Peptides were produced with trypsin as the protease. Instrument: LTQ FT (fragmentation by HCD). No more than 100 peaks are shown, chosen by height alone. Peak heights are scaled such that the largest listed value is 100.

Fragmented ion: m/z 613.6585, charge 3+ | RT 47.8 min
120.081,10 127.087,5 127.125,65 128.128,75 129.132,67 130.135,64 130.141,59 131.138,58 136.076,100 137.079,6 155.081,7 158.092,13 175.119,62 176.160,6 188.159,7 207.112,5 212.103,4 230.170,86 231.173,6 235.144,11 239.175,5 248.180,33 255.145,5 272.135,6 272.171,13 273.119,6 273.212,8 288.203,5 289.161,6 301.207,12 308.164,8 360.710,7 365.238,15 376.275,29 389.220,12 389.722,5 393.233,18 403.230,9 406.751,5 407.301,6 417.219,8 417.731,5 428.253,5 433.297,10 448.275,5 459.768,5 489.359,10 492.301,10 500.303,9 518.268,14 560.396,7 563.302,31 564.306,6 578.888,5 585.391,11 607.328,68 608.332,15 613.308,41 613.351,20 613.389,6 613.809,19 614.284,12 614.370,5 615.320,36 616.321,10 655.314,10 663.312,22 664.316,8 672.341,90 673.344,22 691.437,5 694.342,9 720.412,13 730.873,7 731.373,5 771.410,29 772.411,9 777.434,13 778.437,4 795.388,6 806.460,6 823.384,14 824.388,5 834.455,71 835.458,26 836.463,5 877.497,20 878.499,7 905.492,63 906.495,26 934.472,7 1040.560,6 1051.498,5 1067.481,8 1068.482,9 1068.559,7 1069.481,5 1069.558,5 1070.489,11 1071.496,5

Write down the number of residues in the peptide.
15 residues in total.

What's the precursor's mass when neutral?
The value is 1837.954 Da, the product of (m/z − 1.00728) and 3.

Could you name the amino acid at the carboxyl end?
That is arginine (R).

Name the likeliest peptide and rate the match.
{"[+229.1629]-YVDLGGAYVGPTQNR": 0.99}

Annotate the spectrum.
internal-GP-28 at 127.087, reporter ion at 127.125, reporter ion at 128.128, reporter ion at 129.132, reporter ion at 130.135, reporter ion at 130.141, reporter ion at 131.138, imm. Y at 136.076, imm. Y isotope at 137.079, internal-GP at 155.081, y1-17 at 158.092, y1 at 175.119, tag ion at 230.170, tag ion isotope at 231.173, y2-17 at 272.135, y2 at 289.161, y5^2 at 308.164, a1 at 365.238, b1 at 393.233, y3 at 417.219, b2 at 492.301, y4 at 518.268, b3 at 607.328, b3 isotope at 608.332, y5 at 615.320, y5 isotope at 616.321, y6-17 at 655.314, y6 at 672.341, y6 isotope at 673.344, b4 at 720.412, y7 at 771.410, y7 isotope at 772.411, b5 at 777.434, b5 isotope at 778.437, a6 at 806.460, b6 at 834.455, b6 isotope at 835.458, b6 2nd isotope at 836.463, a7 at 877.497, a7 isotope at 878.499, b7 at 905.492, b7 isotope at 906.495, y8 at 934.472, a8 at 1040.560, b8 at 1068.559, b8 isotope at 1069.558

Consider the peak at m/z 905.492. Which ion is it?
Ion b7 is the peak at m/z 905.492: the first 7 residues (YVDLGGA), charge 1+.